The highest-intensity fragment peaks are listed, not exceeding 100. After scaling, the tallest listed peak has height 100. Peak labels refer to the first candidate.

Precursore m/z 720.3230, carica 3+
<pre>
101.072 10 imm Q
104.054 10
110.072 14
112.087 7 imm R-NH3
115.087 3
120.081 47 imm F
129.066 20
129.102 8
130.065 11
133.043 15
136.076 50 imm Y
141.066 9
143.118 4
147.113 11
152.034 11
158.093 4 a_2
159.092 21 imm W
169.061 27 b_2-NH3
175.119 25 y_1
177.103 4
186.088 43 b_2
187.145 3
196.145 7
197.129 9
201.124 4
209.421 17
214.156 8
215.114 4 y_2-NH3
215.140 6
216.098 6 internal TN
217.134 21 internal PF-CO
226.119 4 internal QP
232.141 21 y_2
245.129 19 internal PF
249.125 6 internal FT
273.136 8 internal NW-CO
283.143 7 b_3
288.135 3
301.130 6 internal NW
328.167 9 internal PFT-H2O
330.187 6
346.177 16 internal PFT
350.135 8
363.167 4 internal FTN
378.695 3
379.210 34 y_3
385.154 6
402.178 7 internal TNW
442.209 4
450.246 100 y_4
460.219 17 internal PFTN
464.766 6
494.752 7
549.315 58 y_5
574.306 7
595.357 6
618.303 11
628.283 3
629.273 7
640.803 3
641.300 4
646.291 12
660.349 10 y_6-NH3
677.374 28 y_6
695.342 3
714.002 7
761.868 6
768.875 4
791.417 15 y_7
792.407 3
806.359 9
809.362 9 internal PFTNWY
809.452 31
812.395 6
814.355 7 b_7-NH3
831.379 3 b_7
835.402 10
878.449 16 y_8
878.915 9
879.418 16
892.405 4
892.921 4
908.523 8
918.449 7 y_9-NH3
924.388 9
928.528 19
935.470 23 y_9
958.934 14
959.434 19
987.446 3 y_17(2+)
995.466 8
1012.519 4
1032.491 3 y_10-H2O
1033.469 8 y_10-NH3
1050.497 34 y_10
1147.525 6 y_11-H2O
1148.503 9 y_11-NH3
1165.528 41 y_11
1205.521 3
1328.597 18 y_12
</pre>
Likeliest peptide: GQPFTNWYDN(deam)GSNQVAFGR
Reliability: 99%
Alternative assignments: none found
Modifications: deamidation on N10
Formula: C96H131N27O31
Calculated monoisotopic mass: 2157.9504 Da
Precursor error: -1.5 ppm
Matched intensity: 64%
Bonds covered: 14 of 18
Measured neutral mass: 2157.947 Da

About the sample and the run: The sample is from Homo sapiens. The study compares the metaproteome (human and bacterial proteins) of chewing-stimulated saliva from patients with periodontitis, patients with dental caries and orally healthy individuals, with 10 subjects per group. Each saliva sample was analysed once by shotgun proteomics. Fragmentation was done with HCD.